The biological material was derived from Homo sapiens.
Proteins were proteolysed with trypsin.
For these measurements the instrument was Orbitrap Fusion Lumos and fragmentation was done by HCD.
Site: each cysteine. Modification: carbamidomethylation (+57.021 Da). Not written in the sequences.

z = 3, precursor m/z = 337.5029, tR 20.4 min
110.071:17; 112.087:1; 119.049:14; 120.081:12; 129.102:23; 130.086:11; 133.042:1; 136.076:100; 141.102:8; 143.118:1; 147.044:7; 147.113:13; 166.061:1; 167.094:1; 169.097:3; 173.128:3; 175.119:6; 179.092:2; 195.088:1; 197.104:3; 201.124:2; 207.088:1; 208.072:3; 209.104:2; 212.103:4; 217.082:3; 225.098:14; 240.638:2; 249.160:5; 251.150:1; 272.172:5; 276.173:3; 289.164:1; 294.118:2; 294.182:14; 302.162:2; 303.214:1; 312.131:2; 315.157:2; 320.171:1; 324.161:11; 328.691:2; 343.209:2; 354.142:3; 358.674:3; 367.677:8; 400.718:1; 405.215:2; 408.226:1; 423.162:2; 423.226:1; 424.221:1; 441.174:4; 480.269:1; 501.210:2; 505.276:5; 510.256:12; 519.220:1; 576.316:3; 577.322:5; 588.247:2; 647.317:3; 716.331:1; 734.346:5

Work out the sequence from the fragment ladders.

A precursor at m/z 337.5029 with charge 3+ means a neutral mass of 1009.487 Da.

y series | from C-terminus | start H2O + H+ (19.018):
y1 147.113: +128.095 = K
y2 294.182: +147.069 = F
y3 423.226: +129.044 = E
y4 510.256: +87.030 = S
y5 647.317: +137.061 = H
y6 734.346: +87.029 = S
MH+ minus the last y ion: 276.15 = possibly L/I + Y

What the steps support is [276.15 Da]SHSEFK; they leave the rest open.

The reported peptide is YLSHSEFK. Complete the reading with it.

YL weighs 276.147, for the gap of 276.15.
Its calculated mass is 1009.487 Da, and the precursor gives 1009.487.

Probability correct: 0.99
Ion assignments: {"110.071": "immonium H", "120.081": "immonium F", "129.102": "y1-H2O", "130.086": "y1-NH3", "136.076": "immonium Y", "147.113": "y1", "173.128": "internal LS-CO", "197.104": "internal SH-CO", "201.124": "internal LS", "207.088": "internal SH-H2O", "217.082": "internal SE", "225.098": "internal SH", "249.160": "a2", "276.173": "y2-H2O", "294.118": "internal SHS-H2O", "294.182": "y2", "312.131": "internal SHS", "315.157": "y5-H2O 2+", "324.161": "y5 2+", "354.142": "internal HSE", "358.674": "y6-H2O 2+", "367.677": "y6 2+", "405.215": "y3-H2O", "423.226": "y3", "424.221": "y7 2+", "441.174": "internal SHSE", "501.210": "internal HSEF", "510.256": "y4", "647.317": "y5", "716.331": "y6-H2O", "734.346": "y6"}